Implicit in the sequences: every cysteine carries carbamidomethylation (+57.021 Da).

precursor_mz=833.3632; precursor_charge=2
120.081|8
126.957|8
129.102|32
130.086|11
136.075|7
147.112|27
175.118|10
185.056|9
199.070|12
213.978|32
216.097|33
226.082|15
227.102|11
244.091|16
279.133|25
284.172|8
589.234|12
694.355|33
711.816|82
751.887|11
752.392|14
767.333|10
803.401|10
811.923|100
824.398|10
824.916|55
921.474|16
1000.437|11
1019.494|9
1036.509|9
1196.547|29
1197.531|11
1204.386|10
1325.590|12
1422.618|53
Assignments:
- 147.112: y1
- 921.474: y7
- 1036.509: y8
- 1196.547: y9
- 1325.590: y10
- 1422.618: y11
- 711.816: y11 2+
- 244.091: b2
- 129.102: y1-H2O
- 130.086: y1-NH3
- 1019.494: y8-NH3
- 767.333: y12-H2O 2+
- 226.082: b2-H2O
- 216.097: a2
- 227.102: internal EP
- 120.081: Imm-F
Proposed peptides:
1. NEPECDENREFVK: firm, 99%
Modifications: only the fixed ones | Chemical formula: C68H104N20O27S | Theoretical neutral mass: 1664.7100 Da | Error: +1.1 ppm | Cleavages seen: 6 of 12 | Protein match: Uncharacterized protein (DPMN_013757, A0A9D4S3Y4) | Residues: 429-441 | Taxon: Dreissena polymorpha

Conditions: The material is from Dreissena polymorpha. The enzyme used for digestion was trypsin. Instrument of acquisition: Q Exactive.